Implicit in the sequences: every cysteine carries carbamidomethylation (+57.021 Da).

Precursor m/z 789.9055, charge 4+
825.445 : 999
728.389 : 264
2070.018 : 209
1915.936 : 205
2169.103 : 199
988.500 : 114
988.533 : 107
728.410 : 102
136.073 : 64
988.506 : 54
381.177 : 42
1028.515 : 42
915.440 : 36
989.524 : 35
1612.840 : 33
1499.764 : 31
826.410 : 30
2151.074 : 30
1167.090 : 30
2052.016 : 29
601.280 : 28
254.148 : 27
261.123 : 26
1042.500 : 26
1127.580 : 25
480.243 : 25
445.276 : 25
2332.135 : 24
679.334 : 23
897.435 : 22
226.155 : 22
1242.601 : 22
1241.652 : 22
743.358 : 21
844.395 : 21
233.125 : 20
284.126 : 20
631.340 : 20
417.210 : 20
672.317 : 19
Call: FPNGNAAATALVDKEITSDPGVYPPADVQAK
Estimated confidence: very strong, 98%
Formula: C140H218N36O47
Monoisotopic mass: 3155.5775 Da
Precursor neutral mass: 3155.593 Da
Order taken from the database: F1-A6, K14-E15, T17-D19, P20-G21, A26-D27, V28-K31
Interpreted peaks: 825.445 -> y8; 728.389 -> y7; 2070.018 -> b21; 1915.936 -> b19; 2169.103 -> b22; 136.073 -> Y immonium; 988.506 -> y9; 381.177 -> int(PPAD); 1028.515 -> b11; 915.440 -> b10; 1612.840 -> b16; 1499.764 -> b15; 2151.074 -> b22-H2O; 2052.016 -> b21-H2O; 601.280 -> b6; 254.148 -> int(PGV); 261.123 -> int(YP); 1127.580 -> b12; 480.243 -> int(PPADV); 445.276 -> y4; 2332.135 -> b23; 897.435 -> b10-H2O; 1242.601 -> b13; 1241.652 -> y12; 743.358 -> b8; 844.395 -> b9; 284.126 -> int(PAD); 631.340 -> y6; 417.210 -> int(PGVY); 672.317 -> b7

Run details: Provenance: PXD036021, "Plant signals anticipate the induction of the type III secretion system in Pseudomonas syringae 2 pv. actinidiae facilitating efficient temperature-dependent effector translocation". Sample species: Pseudomonas syringae. Proteolysis was carried out with trypsin. Recorded on TripleTOF 5600.